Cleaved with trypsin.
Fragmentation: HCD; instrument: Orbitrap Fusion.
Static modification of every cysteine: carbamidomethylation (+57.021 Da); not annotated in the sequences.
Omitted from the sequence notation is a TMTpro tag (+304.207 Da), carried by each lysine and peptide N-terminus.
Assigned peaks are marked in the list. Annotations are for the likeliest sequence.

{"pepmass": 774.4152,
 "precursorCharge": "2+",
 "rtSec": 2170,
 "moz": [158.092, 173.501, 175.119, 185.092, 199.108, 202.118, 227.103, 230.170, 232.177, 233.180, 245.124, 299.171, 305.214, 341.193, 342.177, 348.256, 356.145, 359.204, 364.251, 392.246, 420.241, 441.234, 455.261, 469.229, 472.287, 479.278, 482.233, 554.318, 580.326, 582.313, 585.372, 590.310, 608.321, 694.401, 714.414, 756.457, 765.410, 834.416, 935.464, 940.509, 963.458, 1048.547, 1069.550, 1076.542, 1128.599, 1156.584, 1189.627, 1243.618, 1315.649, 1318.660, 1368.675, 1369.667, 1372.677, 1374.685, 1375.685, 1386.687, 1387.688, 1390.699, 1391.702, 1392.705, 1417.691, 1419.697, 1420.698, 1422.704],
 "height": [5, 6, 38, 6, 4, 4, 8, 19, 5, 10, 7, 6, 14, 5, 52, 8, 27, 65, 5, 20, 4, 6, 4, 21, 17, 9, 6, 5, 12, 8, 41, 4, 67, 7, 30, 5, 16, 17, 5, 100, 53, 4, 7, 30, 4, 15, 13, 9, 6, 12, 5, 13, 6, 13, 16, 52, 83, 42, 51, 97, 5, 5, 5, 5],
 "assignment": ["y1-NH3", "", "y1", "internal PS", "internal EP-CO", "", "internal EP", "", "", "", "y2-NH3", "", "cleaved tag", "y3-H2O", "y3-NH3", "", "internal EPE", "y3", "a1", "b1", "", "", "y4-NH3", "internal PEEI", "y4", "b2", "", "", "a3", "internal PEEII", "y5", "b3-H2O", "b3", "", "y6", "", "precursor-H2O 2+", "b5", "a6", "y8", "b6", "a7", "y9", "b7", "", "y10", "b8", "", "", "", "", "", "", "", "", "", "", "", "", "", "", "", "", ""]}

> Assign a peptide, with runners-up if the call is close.
SSEPEEIIPSR (99%)

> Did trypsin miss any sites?
No site was missed.

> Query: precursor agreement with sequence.
Since the calculated m/z is 774.4154, the error works out to -0.3 ppm.